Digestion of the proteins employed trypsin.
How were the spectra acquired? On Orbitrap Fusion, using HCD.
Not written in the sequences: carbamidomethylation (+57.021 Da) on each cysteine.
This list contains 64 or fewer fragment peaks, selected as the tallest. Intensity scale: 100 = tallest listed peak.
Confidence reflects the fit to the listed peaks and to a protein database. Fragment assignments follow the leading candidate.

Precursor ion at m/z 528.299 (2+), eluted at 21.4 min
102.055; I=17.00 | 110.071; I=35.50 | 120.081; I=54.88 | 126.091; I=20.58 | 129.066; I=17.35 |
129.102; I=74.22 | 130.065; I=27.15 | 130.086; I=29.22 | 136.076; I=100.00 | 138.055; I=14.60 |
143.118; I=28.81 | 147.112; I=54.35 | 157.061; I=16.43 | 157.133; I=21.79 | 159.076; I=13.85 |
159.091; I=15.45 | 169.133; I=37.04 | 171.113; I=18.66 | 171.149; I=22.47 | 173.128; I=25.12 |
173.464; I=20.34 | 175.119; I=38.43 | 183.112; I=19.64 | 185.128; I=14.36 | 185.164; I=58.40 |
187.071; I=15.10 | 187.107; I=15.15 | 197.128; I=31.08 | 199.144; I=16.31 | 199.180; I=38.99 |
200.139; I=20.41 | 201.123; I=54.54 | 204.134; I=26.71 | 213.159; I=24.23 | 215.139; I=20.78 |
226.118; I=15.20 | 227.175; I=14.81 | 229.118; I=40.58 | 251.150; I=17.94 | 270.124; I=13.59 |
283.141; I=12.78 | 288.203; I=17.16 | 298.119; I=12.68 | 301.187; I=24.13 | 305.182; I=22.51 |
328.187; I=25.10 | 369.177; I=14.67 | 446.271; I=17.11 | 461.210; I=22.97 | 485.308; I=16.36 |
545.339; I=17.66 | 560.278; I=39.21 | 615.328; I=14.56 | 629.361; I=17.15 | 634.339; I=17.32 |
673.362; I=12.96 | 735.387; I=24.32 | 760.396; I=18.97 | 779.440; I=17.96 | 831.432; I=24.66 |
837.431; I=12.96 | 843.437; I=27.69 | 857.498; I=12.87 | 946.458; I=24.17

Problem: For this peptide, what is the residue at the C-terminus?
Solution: K, that is, lysine.

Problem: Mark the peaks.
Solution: 110.071: imm H | 129.102: y1-H2O | 130.086: y1-NH3 | 147.112: y1 | 185.164: a2 | 213.159: b2 | 328.187: b3 | 615.328: y5 | 779.440: y7-CH4SO | 843.437: y7

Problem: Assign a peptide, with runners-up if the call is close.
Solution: VLDLIAHM[Oxidation]K (0.98)

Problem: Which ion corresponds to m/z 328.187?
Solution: m/z 328.187 is b3: the first 3 residues (VLD), charge 1+.

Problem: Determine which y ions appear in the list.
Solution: y1, y5 and y7.

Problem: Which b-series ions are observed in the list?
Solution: b2 and b3.

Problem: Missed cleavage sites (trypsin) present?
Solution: Count: 0.